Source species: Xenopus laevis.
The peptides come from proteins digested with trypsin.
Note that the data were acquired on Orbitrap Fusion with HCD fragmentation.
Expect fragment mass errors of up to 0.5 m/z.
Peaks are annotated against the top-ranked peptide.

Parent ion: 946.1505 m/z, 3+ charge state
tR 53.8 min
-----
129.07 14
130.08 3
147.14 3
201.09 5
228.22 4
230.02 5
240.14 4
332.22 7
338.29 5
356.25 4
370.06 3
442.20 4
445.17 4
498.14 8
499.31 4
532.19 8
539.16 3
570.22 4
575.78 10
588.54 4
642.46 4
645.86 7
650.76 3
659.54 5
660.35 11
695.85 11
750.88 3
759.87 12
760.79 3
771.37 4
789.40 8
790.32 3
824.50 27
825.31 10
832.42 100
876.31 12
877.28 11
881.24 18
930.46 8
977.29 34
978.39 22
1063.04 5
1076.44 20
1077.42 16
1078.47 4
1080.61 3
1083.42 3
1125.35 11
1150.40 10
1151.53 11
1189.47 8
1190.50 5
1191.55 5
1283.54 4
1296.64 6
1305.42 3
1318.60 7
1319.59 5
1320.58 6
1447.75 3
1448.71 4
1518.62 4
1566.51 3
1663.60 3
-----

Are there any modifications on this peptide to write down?
No, none.

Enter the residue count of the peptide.
A total of 26 residues.

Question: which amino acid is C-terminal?
Lysine (K)

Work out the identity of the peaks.
147.14 = y1 +K, 332.22 = y3 +GQ, 445.17 = y4 +L, 532.19 = y5 +S, 660.35 = y6 +Q, 789.40 = y7 +E, 876.31 = y8 +S, 977.29 = y9 +T, 1076.44 = y10 +V, 1189.47 = y11 +L, 1447.75 = y13 +EE, 1191.55 = y22^2, 356.25 = b3 +VKQ, 570.22 = b5 +VD, 1150.40 = b10, 575.78 = b10^2, 695.85 = b13^2 +PAA, 824.50 = b15^2 +EE, 881.24 = b16^2 +L, 930.46 = b17^2 +V, 129.07 = y1-H2O, 771.37 = y7-H2O, 759.87 = y14^2 or b14^2, 1125.35 = y21-H2O^2 or y21-NH3^2, 790.32 = y7 13C, 978.39 = y9 13C, 1190.50 = y11 13C

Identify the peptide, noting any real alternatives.
* VKQVDLHSDQPAAEELVTSEQSLGQK, 99%

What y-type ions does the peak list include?
y1, y3, y4, y5, y6, y7, y8, y9, y10, y11, y13 and y22.

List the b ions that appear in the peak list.
b3, b5, b10, b13, b15, b16 and b17.

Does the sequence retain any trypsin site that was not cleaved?
Cleavage did not occur after K2; the total is 1.

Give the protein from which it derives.
DNA replication licensing factor mcm4-A (mcm4-a, Q5XK83), residues 119 to 144; it is shared, with other genes numbering 2.